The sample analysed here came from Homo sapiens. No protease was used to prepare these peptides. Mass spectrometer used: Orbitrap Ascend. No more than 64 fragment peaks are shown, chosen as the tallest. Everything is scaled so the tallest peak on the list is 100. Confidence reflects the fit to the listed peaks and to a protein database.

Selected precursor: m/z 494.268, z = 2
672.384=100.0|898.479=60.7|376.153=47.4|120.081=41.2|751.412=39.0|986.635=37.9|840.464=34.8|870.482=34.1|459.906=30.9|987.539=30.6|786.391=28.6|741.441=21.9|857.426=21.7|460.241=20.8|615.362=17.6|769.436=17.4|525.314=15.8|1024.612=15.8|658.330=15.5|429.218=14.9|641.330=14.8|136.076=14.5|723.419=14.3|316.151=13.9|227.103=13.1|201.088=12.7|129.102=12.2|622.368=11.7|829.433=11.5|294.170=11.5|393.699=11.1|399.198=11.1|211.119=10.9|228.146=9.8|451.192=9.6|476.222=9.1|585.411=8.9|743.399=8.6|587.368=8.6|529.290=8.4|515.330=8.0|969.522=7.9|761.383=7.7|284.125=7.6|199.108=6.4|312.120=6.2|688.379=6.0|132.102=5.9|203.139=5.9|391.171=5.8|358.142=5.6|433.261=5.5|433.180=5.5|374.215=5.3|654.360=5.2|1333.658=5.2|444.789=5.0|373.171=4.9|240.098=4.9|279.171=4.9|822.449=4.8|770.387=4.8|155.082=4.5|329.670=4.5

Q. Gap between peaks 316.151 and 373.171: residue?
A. It works out to 57.020, which fits glycine (G) (residue mass 57.021).

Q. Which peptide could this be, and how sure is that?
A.
* FPRTLGPEA: 99%

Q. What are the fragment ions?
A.
120.08	imm. F
201.09	y2-H2O
284.13	internal GPE
316.15	y3
373.17	y4
525.31	internal PRTLG
587.37	a5
615.36	b5
622.37	internal PRTLGP
672.38	b6
741.44	a7
743.40	y7
769.44	b7
822.45	y8-H2O
840.46	y8
870.48	a8
898.48	b8

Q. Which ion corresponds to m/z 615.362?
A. At m/z 615.362: b5, corresponding to the first 5 residues (FPRTL), charge 1+.

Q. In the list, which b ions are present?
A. b5, b6, b7 and b8.

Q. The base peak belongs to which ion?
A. You are looking at b6 at m/z 672.384, which corresponds to the first 6 residues (FPRTLG), charge 1+.

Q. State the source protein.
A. RAC-alpha serine/threonine-protein kinase (AKT1, P31749), residues 368 to 376.